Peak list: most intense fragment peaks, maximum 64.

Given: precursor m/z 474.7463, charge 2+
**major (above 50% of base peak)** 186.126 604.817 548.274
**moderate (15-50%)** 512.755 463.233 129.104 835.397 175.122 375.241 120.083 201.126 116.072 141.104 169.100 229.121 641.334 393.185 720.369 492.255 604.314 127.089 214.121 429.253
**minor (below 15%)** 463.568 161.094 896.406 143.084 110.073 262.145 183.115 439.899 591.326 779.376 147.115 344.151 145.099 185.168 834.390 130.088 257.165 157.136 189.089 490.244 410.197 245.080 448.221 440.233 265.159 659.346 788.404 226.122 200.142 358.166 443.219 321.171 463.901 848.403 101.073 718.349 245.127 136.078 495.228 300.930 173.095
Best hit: LDEVVMDK
Conf.: 99%
Mods: none
Elemental formula: C40H69N9O15S
Precursor mass error: +15.4 ppm
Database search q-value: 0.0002
Measured neutral mass: 947.478 Da
Order not fixed by the main ion series: none
Assignments: [(129.10, "y1-H2O"), (130.09, "y1-NH3"), (147.12, "y1"), (201.13, "a2"), (229.12, "b2"), (262.15, "y2"), (358.17, "b3"), (393.19, "y3"), (492.26, "y4"), (591.33, "y5"), (720.37, "y6"), (835.40, "y7")]

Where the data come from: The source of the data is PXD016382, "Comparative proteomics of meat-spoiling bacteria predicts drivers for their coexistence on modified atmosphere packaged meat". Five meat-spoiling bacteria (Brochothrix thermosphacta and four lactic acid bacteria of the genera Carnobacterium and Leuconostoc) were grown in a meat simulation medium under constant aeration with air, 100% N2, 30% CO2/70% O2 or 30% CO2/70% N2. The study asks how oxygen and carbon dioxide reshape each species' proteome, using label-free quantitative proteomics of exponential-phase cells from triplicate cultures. The sample: material: bacterial cells; medium: meat simulation medium; time: exponential growth phase. Protease: trypsin. Spectra from Q Exactive HF-X, fragmentation method HCD.